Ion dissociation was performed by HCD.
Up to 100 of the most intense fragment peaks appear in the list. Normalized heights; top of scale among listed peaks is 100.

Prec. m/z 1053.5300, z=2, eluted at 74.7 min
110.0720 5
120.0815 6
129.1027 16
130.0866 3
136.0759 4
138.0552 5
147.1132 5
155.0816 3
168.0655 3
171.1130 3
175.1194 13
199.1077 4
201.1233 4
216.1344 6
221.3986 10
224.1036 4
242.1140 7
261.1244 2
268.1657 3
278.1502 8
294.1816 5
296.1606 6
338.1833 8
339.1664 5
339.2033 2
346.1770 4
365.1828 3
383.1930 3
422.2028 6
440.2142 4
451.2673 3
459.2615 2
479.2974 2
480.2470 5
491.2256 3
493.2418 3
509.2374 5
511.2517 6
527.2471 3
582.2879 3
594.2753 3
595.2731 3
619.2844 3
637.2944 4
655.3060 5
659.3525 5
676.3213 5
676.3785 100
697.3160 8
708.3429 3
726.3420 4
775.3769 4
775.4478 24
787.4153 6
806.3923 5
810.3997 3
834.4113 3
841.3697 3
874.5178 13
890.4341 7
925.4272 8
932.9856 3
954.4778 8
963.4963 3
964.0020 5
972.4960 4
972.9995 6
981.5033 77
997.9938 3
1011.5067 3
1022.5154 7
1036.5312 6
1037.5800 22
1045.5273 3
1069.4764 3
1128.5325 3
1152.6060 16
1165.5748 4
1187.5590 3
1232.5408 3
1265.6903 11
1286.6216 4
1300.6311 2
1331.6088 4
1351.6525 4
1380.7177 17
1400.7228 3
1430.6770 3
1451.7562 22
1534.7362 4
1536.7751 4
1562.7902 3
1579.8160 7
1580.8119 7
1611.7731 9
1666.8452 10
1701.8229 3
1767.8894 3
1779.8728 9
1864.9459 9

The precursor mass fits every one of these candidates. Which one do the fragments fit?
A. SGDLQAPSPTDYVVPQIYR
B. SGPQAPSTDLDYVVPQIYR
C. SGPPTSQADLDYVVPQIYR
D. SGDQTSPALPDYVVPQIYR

SGPPTSQADLDYVVPQIYR, choice C. The matched b and y ions number 13 for A, 20 for B, 28 for C and 13 for D.

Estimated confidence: confident
Matched peaks: 676.3785 = y5; 981.5033 = y17²⁺; 775.4478 = y6; 1037.5800 = y8; 1451.7562 = y12; 1380.7177 = y11; 1152.6060 = y9; 175.1194 = y1; 874.5178 = y7; 1265.6903 = y10; 1666.8452 = y14; 1864.9459 = y16; 338.1833 = y2; 278.1502 = int PPT-H2O; 1580.8119 = y13 M+1; 242.1140 = b3; 1579.8160 = y13; 422.2028 = b5-H2O; 296.1606 = int PPT; 511.2517 = int PPTSQ; 972.9995 = y17-H2O²⁺ M+1; 655.3060 = b7; 339.1664 = b4; 509.2374 = b6-H2O; 659.3525 = y5-NH3; 136.0759 = immonium Y; 224.1036 = b3-H2O; 440.2142 = b5; 972.4960 = y17-H2O²⁺; 726.3420 = b8; 637.2944 = b7-H2O; 199.1077 = int PT; 1331.6088 = b13; 1562.7902 = y13-NH3; 1767.8894 = y15; 1430.6770 = b14; 932.9856 = y16²⁺; 527.2471 = b6; 451.2673 = y3; 383.1930 = int PPTS; 155.0816 = int GP; 1069.4764 = b11; 1232.5408 = b12; 582.2879 = int PPTSQA; 841.3697 = b9; 171.1130 = int PT-CO; 459.2615 = int YVVP; 339.2033 = int PQI